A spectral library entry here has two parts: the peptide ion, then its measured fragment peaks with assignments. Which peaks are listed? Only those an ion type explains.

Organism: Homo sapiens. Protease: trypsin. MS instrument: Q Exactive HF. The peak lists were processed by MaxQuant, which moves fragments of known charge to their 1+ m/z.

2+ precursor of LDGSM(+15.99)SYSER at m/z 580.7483
175.119	999	y1
201.123	446	a2
229.119	569	b2
258.143	362	a3
391.197	485	y3
457.683	231	y8-H2O²⁺
554.257	295	y4
641.287	931	y5
788.329	350	y6
932.367	506	y8
1047.394	407	y9
Est. probability: 0.99

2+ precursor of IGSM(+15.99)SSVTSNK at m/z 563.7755
147.113	412	y1
171.113	583	b2
244.129	192	y2-NH3
258.147	245	b3
261.156	280	y2
292.096	201	int(GSM(+15.99))
348.189	347	y3
449.236	953	y4
548.301	229	y5
635.333	459	y6
722.365	999	y7
949.460	603	y10-CH4SO
1013.446	606	y10
1126.540	440	p
Est. probability: 0.99

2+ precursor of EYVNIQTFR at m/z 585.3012
175.119	608	y1
265.118	890	a2
275.103	96	b2-H2O
293.113	288	b2
356.194	82	int(NIQ)
374.173	75	b3-H2O
423.234	154	y3
534.272	93	y4-NH3
551.296	601	y4
664.373	268	y5
761.399	110	y6-NH3
778.417	999	y6
877.488	561	y7
Est. probability: 0.99